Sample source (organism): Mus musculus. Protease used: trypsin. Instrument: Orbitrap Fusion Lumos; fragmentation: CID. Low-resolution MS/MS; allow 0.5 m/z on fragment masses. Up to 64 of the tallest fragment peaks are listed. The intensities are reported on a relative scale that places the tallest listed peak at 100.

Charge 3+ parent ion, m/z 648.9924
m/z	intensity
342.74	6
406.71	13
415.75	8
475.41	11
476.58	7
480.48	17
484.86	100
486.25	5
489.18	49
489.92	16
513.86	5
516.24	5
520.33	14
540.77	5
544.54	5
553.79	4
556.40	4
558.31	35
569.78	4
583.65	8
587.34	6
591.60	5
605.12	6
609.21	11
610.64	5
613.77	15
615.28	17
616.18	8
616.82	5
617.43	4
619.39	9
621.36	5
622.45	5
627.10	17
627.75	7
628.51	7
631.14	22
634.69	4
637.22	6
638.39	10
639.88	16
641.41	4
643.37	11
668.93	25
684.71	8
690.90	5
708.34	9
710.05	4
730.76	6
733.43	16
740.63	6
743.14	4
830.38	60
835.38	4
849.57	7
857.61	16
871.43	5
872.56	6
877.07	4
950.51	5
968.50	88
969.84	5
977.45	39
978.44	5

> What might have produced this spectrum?
(+229.16)-NGDVSQFPYVEFTGR 99%

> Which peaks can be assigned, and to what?
ion	m/z
y8(2+)	484.86
y8	968.50
b6	830.38
b7(2+)	489.18
b7	977.45
y9(2+)	558.31
b10(2+)	668.93
b7-18(2+)	480.48
b4	615.28
b11(2+)	733.43
b13(2+)	857.61
y10-17(2+) or y10-18(2+)	613.77
y5	609.21
y6	708.34
b9(2+)	619.39
b4 isotope	616.18
b3	516.24
y7	871.43
b7 isotope	978.44

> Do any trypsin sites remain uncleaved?
Zero.